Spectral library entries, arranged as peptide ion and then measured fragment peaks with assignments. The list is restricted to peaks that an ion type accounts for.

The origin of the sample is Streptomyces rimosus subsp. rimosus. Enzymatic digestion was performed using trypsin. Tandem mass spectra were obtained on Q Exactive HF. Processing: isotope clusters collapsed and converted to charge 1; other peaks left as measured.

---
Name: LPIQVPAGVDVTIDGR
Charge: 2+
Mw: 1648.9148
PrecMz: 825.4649
masses: [175.120,183.150,200.140,211.145,228.135,232.141,242.151,306.218,324.229,339.204,424.294,438.272,440.214,452.288,523.362,551.357,561.302,660.369,775.396,931.486,1002.524,1081.566,1082.557,1099.577,1198.646,1309.676,1326.706,1439.789,1536.839]
heights: [13,100,21,124,23,135,37,31,37,234,23,120,15,203,103,98,13,75,21,38,33,19,19,1000,130,45,66,56,14]
assignment: ["y1","a2","internal QV-CO","b2","internal QV","y2","internal IQ","b3-H2O","b3","internal PIQ","a4","internal PIQV","internal PAGVD","b4","a5","b5","y5","y6","y7","y9","y10","y11-H2O","y11-NH3","y11","y12","y13-NH3","y13","y14","y15"]
Probability: 0.99